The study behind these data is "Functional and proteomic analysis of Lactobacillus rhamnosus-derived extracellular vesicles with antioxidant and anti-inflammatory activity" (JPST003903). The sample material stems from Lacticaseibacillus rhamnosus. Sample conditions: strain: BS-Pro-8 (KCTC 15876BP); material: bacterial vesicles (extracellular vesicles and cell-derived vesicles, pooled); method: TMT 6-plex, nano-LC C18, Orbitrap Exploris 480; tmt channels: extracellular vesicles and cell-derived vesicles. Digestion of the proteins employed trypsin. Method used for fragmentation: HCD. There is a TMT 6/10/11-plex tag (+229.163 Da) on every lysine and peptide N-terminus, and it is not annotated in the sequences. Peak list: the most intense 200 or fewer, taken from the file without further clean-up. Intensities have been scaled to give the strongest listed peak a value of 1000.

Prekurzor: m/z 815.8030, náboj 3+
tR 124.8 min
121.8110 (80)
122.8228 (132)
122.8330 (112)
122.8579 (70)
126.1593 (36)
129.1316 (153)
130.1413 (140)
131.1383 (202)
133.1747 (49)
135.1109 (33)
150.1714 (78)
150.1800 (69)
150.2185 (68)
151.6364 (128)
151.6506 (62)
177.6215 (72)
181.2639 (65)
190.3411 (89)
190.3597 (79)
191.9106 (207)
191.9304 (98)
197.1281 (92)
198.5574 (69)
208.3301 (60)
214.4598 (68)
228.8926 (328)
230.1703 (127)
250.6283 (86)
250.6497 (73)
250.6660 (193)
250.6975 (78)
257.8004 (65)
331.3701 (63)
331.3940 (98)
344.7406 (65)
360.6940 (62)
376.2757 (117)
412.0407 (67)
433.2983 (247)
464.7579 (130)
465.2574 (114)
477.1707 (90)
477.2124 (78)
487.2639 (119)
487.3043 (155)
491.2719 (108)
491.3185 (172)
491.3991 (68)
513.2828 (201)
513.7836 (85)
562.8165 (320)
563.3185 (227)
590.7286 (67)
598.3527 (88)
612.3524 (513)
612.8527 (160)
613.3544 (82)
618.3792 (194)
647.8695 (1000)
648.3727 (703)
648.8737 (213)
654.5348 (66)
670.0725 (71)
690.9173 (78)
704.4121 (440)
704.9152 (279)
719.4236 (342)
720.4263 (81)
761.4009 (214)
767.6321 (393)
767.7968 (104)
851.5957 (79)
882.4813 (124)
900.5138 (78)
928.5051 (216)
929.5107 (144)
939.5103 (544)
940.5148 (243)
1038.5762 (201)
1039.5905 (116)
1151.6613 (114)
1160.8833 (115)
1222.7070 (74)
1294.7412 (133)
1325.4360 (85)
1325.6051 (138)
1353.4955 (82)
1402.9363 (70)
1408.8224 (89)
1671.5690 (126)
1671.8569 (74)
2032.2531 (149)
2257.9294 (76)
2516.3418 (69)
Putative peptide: REDNAIPVVALVGYTNAGK
ID confidence: confident
Next best: none close
Formula: C103[13C]8H183N27[15N]2O32; Calculated monoisotopic mass: 2444.3793 Da; Mass error: +3.2 ppm; Explained intensity: 58%; Bond coverage: 12 of 18; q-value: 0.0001; Residues whose order the peaks leave open: R1-I6, N16-A17
Peak assignments:
129.1316: tag reporter
130.1413: tag reporter
131.1383: tag reporter
197.1281: internal-PV
230.1703: intact tag
376.2757: y1+
433.2983: y2+
464.7579: b6++
465.2574: b6++ M+1
487.3043: y3-NH3+
513.2828: b7++
513.7836: b7++ M+1
562.8165: b8++
563.3185: b8++ M+1
612.3524: b9++
612.8527: b9++ M+1
613.3544: b9++ M+2
618.3792: y4+
647.8695: b10++
648.3727: b10++ M+1
648.8737: b10++ M+2
704.4121: b11++
704.9152: b11++ M+1
719.4236: y5+
720.4263: y5+ M+1
882.4813: y6+
900.5138: a6+
928.5051: b6+
929.5107: b6+ M+1
939.5103: y7+
940.5148: y7+ M+1
1038.5762: y8+
1151.6613: y9+
1222.7070: y10+
1294.7412: b10+